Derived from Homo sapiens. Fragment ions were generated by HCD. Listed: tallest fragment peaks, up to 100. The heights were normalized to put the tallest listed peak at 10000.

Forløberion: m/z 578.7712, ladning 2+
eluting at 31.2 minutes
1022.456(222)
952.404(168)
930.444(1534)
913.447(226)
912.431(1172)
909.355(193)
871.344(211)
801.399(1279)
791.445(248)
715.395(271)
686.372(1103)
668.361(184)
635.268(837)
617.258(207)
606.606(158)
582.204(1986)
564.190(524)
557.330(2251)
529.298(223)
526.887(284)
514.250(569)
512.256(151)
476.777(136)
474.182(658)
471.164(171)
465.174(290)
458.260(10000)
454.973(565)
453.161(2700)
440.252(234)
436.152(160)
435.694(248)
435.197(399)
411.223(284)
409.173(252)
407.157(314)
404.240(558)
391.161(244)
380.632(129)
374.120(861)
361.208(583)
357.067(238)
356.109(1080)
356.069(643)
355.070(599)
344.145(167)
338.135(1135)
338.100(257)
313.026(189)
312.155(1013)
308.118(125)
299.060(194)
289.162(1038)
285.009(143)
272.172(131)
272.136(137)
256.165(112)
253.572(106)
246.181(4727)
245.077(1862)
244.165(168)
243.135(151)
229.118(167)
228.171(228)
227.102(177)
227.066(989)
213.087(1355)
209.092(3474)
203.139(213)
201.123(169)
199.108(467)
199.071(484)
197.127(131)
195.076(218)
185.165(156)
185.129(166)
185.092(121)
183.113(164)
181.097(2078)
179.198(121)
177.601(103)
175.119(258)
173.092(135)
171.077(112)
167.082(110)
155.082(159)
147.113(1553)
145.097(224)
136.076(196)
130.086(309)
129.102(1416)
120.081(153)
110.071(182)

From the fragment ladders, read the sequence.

Since the precursor at m/z 578.7712 has charge 2+, its neutral mass is 1155.528 Da.

From the C-terminus, the y series, with water plus one proton (19.018) as its origin:
y1 147.113: +128.095 = K
y2 246.181: +99.068 = V
y3 361.208: +115.027 = D
y4 458.260: +97.052 = P
y5 557.330: +99.070 = V
y6 686.372: +129.042 = E
y7 801.399: +115.027 = D
y8 930.444: +129.045 = E
Subtract the last y ion from the whole peptide (MH+): 226.09 = a gap that may be E + P (this step gives no order)

Putting the steps together: <226.09>EDEVPDVK. This is not a full sequence.

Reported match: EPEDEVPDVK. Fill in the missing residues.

EP accounts for the 226.09 gap (calc. 226.095).
Total: 1155.530 Da calculated, 1155.528 Da from the precursor.

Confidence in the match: 0.99
Fragment ions: 129.102 y1-18, 130.086 y1-17, 147.113 y1, 185.092 int. PD-28, 197.127 int. VP, 199.108 a2, 201.123 int. EV-28, 209.092 b2-18, 213.087 int. PD, 227.066 int. ED-18, 227.102 b2, 228.171 y2-18, 229.118 int. EV, 245.077 int. ED, 246.181 y2, 312.155 int. VPD, 338.135 b3-18, 344.145 int. DEV, 356.109 int. EDE-18, 361.208 y3, 374.120 int. EDE, 411.223 int. VPDV, 440.252 y4-18, 453.161 b4-18, 458.260 y4, 514.250 y9^2, 557.330 y5, 582.204 b5-18, 668.361 y6-18, 686.372 y6, 801.399 y7, 912.431 y8-18, 930.444 y8